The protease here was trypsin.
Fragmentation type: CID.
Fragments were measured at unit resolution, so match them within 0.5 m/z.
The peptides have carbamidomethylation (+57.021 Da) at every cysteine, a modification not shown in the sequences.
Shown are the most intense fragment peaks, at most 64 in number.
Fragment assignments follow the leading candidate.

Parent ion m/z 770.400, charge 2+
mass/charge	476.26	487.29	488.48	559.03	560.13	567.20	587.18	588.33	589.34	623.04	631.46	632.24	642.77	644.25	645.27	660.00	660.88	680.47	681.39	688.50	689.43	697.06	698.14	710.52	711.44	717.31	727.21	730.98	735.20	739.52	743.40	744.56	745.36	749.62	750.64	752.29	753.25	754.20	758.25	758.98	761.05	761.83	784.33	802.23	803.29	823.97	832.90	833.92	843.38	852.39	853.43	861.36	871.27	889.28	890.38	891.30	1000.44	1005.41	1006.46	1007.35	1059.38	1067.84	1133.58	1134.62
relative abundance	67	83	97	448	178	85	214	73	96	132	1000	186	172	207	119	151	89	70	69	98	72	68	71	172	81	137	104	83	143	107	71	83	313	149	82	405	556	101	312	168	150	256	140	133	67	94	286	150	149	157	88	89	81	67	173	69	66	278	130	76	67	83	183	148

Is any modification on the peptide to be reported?
None to report.

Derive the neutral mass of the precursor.
1538.785 Da, obtained as 2 × (m/z − 1.00728).

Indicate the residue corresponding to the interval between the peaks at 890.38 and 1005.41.
Observed 115.03, residue mass 115.03, matched to aspartate (D).

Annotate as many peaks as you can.
y4 476.26, y5 589.34, y6 688.50, y8 890.38, y9 1005.41, y10 1133.58, y11^2 631.46, b7 852.39, b7 isotope 853.43, y8 isotope 891.30, y9 isotope 1006.46, y10 isotope 1134.62

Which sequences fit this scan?
YDKKDDSVLEVTK
Assignment confidence: 98%
Alternatives: nothing close

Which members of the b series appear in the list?
b7.

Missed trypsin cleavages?
The peptide has 2, after K3 and K4.

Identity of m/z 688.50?
The ion at m/z 688.50 is y6, corresponding to the last 6 residues (VLEVTK), charge 1+.